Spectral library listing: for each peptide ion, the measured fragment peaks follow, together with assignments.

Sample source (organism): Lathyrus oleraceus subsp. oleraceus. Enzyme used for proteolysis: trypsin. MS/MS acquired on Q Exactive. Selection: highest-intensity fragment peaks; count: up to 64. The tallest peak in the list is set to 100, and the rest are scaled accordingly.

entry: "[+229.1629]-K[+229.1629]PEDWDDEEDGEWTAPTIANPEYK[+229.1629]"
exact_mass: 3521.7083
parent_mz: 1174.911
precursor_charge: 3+
mass: [159.092, 169.097, 171.113, 173.150, 176.160, 181.097, 188.160, 195.077, 199.107, 227.102, 230.170, 252.134, 253.097, 253.248, 255.255, 257.260, 259.268, 270.124, 270.144, 280.220, 284.197, 294.181, 294.218, 312.191, 342.129, 349.305, 376.275, 383.227, 464.277, 473.292, 539.339, 557.819, 559.433, 566.333, 586.374, 587.428, 668.381, 706.341, 731.367, 765.434, 801.886, 813.523, 862.454, 865.609, 879.481, 899.500, 928.548, 950.514, 953.937, 1176.839, 1199.665, 1229.655, 1261.695, 1344.687, 1473.725, 1699.786, 1717.791, 1738.919, 1774.819, 1856.823, 1875.871, 1892.934, 1903.862, 3297.975]
int: [31, 3, 6, 5, 5, 15, 5, 3, 18, 6, 75, 4, 6, 79, 81, 62, 44, 4, 5, 8, 4, 12, 4, 5, 7, 5, 40, 7, 3, 5, 50, 5, 16, 5, 6, 46, 10, 4, 4, 100, 14, 19, 5, 4, 16, 4, 93, 20, 5, 3, 4, 36, 15, 79, 33, 7, 38, 4, 27, 4, 16, 3, 30, 7]
label: ["W immonium", "internal AP", "internal PT-CO", null, null, "internal PT-H2O", null, null, "internal PT", "internal PE", "cleaved tag", "internal TAP-H2O", null, null, null, null, null, null, "internal TAP", null, null, "internal PTI-H2O", "b1++", "internal PTI", "internal PED", null, "y1", "internal APTI", null, null, "y2", "b5++", "a1", null, null, "b1", "y3", null, null, "y4", "b9++", "b3", "y5-NH3", null, "y5", null, "b4", "y6", null, null, null, "b6", "y9", "b7", "b8", "b10-H2O", "b10", null, "b11", null, "a12", null, "b12", null]
Reliability: 0.99

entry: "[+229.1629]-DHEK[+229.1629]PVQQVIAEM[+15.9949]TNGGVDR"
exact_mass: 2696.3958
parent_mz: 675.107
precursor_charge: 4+
mass: [158.092, 169.133, 175.119, 197.128, 201.087, 227.634, 230.170, 253.248, 255.254, 257.124, 257.261, 259.268, 273.119, 290.145, 325.187, 345.197, 446.235, 453.245, 454.261, 482.256, 484.281, 503.257, 582.344, 583.302, 600.273, 611.298, 617.299, 628.323, 646.371, 701.321, 718.347, 726.315, 801.384, 813.436, 865.382, 912.415, 930.426, 940.560, 950.544, 968.557, 983.452, 984.445, 1001.464, 1065.463, 1065.609, 1114.549, 1136.699, 1164.677, 1181.703, 1247.728, 1264.740, 1276.737, 1292.737, 1309.761, 1376.802, 1392.798, 1402.774, 1403.777, 1420.792, 1474.847, 1491.866, 1502.846, 1519.862, 1632.945]
int: [3, 6, 19, 2, 2, 2, 16, 15, 12, 2, 9, 5, 4, 3, 5, 11, 4, 3, 2, 10, 4, 14, 2, 3, 5, 13, 13, 3, 3, 3, 12, 2, 11, 3, 2, 4, 10, 15, 2, 100, 2, 3, 20, 3, 15, 8, 37, 53, 11, 2, 20, 4, 92, 27, 4, 30, 3, 7, 93, 3, 12, 2, 25, 5]
label: ["y1-NH3", "internal PV-CO", "y1", "internal PV", "internal AE", null, "cleaved tag", null, null, "internal QQ", null, null, "y2-NH3", "y2", "internal PVQ", "b1", "y4", "internal PVQQ", "a2", "b2", null, "y5", null, "a3", "y6-NH3", "b3", "y6", null, null, "y7-NH3", "y7", null, "y8-CH4SO", null, "y8", null, "y9-CH4SO", "a4", "b4-H2O", "b4", null, null, "y10-CH4SO", "y10", "b5", "y11-CH4SO", null, "b6", null, null, "a7", null, "b7", null, null, "a8", "b8-H2O", "b8-NH3", "b8", null, "a9", "b9-NH3", "b9", "b10"]
Reliability: 0.99

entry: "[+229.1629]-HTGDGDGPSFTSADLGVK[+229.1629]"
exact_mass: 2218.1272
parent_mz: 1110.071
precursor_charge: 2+
mass: [110.071, 120.081, 131.777, 154.391, 155.126, 155.507, 157.097, 157.964, 158.129, 160.920, 169.100, 173.149, 175.156, 186.153, 188.160, 196.061, 210.888, 221.159, 230.170, 242.113, 248.180, 253.247, 255.255, 257.261, 259.267, 320.633, 339.233, 351.312, 355.362, 367.228, 376.276, 416.086, 424.251, 440.281, 442.210, 457.251, 468.278, 475.342, 486.424, 525.297, 532.365, 542.323, 632.126, 640.324, 645.449, 715.277, 760.476, 794.362, 812.372, 836.525, 850.701, 864.592, 918.546, 1050.965, 1391.221, 1407.776, 1427.529, 1560.674, 1596.842, 1768.460, 1938.943, 2136.284]
int: [3, 2, 1, 1, 2, 1, 2, 1, 1, 1, 1, 7, 3, 4, 4, 2, 1, 1, 82, 2, 2, 100, 90, 71, 54, 2, 19, 4, 2, 25, 33, 2, 4, 3, 2, 2, 8, 6, 2, 3, 18, 3, 3, 30, 32, 3, 7, 4, 28, 3, 3, 3, 7, 3, 4, 7, 3, 4, 4, 4, 4, 5]
label: ["H immonium", "F immonium", null, null, null, null, null, null, null, null, null, null, null, null, null, null, null, null, "cleaved tag", "internal GPS", null, null, null, null, null, null, "a1", null, null, "b1", "y1", null, null, "a2", null, null, "b2", "y2", null, "b3", "y3", null, null, "b4", "y4", null, "y5", "b6-H2O", "b6", null, null, null, "y7", null, null, "y12", null, null, null, null, null, null]
Reliability: 0.99